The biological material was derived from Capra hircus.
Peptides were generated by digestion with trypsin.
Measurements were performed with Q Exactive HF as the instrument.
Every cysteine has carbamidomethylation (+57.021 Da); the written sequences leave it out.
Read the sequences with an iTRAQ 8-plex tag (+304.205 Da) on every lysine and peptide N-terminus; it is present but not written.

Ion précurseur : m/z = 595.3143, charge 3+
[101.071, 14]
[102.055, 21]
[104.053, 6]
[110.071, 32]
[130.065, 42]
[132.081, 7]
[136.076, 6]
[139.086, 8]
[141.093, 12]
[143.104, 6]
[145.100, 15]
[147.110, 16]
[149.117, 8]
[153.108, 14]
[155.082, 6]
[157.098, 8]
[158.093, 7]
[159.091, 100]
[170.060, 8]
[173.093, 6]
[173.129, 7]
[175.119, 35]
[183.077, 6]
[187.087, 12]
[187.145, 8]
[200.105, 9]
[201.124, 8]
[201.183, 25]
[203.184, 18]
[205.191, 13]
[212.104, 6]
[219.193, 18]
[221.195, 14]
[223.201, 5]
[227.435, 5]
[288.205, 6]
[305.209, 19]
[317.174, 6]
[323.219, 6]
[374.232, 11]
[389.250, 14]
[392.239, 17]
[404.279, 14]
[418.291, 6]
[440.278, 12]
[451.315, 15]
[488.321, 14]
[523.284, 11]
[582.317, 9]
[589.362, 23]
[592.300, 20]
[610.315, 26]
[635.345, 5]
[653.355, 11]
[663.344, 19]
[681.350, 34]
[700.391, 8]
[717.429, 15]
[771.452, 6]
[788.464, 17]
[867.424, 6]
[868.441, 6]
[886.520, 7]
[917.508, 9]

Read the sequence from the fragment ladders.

The precursor ion at m/z 595.3143 carries charge 3+, so its neutral mass is 1782.921 Da.

y fragments, read from the C-terminus, starting with one water and one proton (19.018):
y1 175.119: +156.101 = R
y2 288.205: +113.086 = L/I
y3 389.250: +101.045 = T
y4 488.321: +99.071 = V
y5 589.362: +101.041 = T
y6 717.429: +128.067 = Q
y7 788.464: +71.035 = A
y8 917.508: +129.044 = E
From the final y ion to the full peptide (MH+): 866.42 = a gap of unknown composition

b ladder (N-terminus first), start = proton (1.007):
b1 392.239: +391.232 = S with the terminal +304.21
b2 523.284: +131.045 = M
b3 610.315: +87.031 = S
b4 681.350: +71.035 = A
b5 867.424: +186.074 = W

SMSAWEAQTVTLR, calculated mass 1782.924 Da, is the peptide that was matched. Note that the steps do not separate L from I.

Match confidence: near certain
Annotated peaks:
175.119  y_1
288.205  y_2
389.250  y_3
488.321  y_4
589.362  y_5
717.429  y_6
788.464  y_7
917.508  y_8
392.239  b_1
523.284  b_2
610.315  b_3
681.350  b_4
867.424  b_5
158.093  y_1-NH3
700.391  y_6-NH3
592.300  b_3-H2O
663.344  b_4-H2O
582.317  a_3
653.355  a_4
173.129  internal-TV-CO
200.105  internal-AQ
201.124  internal-TV
101.071  imm Q
102.055  imm E
104.053  imm M
159.091  imm W